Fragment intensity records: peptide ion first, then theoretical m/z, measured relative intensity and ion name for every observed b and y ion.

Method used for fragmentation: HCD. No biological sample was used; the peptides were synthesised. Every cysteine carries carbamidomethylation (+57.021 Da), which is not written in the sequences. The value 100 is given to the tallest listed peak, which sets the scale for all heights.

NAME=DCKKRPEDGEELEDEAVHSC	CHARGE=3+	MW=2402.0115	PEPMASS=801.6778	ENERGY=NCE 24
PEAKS
179.0485 = 25% <y1>;
266.0805 = 38% <y2>;
403.1394 = 50% <y3>;
515.2427 = 62% <b8^2+>;
608.2748 = 25% <b10^2+>;
672.7961 = 50% <b11^2+>;
729.3381 = 62% <b12^2+>;
793.8594 = 50% <b13^2+>;
817.3145 = 25% <y7>;
851.3729 = 25% <b14^2+>;
858.3387 = 12% <y15^2+>;
946.3571 = 25% <y8>;
951.4127 = 25% <b16^2+>;
1000.4367 = 25% <y17^2+>;
1000.9469 = 100% <b17^2+>;
1059.4412 = 12% <y9>;
1069.4764 = 25% <b18^2+>;
1374.5479 = 25% <y12>

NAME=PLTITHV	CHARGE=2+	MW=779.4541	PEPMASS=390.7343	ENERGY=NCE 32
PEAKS
118.0863 = 6% <y1>;
211.1441 = 24% <b2>;
255.1452 = 100% <y2>;
312.1918 = 13% <b3>;
332.1949 = 4% <b6^2+>;
356.1928 = 62% <y3>;
469.2769 = 10% <y4>;
526.3235 = 4% <b5>;
570.3246 = 43% <y5>;
663.3824 = 1% <b6>;
683.4086 = 23% <y6>

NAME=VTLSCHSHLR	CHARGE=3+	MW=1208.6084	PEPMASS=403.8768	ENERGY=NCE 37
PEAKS
175.1190 = 74% <y1>;
201.1234 = 21% <b2>;
288.2030 = 50% <y2>;
325.1801 = 40% <y5^2+>;
405.1954 = 15% <y6^2+>;
425.2619 = 36% <y3>;
448.7114 = 31% <y7^2+>;
505.2534 = 8% <y8^2+>;
512.2939 = 100% <y4>;
649.3528 = 75% <y5>;
809.3835 = 27% <y6>;
896.4155 = 60% <y7>